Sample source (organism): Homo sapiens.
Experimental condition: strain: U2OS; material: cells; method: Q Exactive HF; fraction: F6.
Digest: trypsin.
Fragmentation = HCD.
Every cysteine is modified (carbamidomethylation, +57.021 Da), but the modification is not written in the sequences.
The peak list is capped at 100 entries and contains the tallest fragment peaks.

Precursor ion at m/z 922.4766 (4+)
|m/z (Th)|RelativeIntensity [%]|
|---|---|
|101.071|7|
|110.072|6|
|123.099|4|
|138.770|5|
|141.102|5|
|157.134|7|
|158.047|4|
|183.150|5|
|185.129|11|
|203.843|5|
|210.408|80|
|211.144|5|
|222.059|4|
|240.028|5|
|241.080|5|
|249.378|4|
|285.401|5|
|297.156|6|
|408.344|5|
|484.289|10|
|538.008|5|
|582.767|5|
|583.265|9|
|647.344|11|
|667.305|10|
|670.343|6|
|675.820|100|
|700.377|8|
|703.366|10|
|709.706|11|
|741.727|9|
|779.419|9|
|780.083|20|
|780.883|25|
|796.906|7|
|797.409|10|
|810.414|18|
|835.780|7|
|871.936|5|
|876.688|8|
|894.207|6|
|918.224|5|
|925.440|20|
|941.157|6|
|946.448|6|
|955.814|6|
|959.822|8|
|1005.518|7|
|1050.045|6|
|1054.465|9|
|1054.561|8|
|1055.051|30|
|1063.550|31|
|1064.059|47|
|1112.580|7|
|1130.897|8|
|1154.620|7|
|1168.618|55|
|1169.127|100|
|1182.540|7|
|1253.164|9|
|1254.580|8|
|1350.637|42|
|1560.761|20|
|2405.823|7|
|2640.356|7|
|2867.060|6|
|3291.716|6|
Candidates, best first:
1) LALEQQQWLHAHHPLHSVPLPAQEDYYSHLK selected as M+1 70%
2) LALEQQ[+0.9840]QWLHAHHPLHSVPLPAQEDYYSHLK 5%
3) LALEQ[+0.9840]QQWLHAHHPLHSVPLPAQEDYYSHLK 5%
4) LALEQQQ[+0.9840]WLHAHHPLHSVPLPAQEDYYSHLK 5%
From protein: Atrophin-1 (ATN1, P54259) | Protein positions: 1153-1183 | Species: Homo sapiens | Precursor neutral mass: 3685.877 Da (M+1 peak)
Marked peaks (top candidate):
| m/z | ion |
|---|---|
| 1169.127 | b20(2+) iso1 |
| 675.820 | y11(2+) |
| 1168.618 | b20(2+) |
| 1064.059 | b18(2+) iso1 |
| 1350.637 | y11 |
| 1063.550 | b18(2+) |
| 1055.051 | b18-17(2+) |
| 780.883 | y13(2+) |
| 1560.761 | y13 |
| 925.440 | y7 |
| 810.414 | y6 |
| 647.344 | y5 |
| 185.129 | b2 |
| 667.305 | y11-17(2+) |
| 797.409 | b13(2+) iso1 |
| 484.289 | y4 |
| 741.727 | b19(3+) |
| 779.419 | b20(3+) |
| 1054.465 | y8 |
| 583.265 | y9-17(2+) |
| 1054.561 | b18-18(2+) |
| 1005.518 | b17-17(2+) |
| 157.134 | a2 |
| 1182.540 | y9 |
| 796.906 | b13(2+) |
| 101.071 | Imm-Q |
| 110.072 | Imm-H |
| 297.156 | int. PAQ |
| 183.150 | int. PL-28 |
| 211.144 | int. PL |
| 582.767 | y9-18(2+) |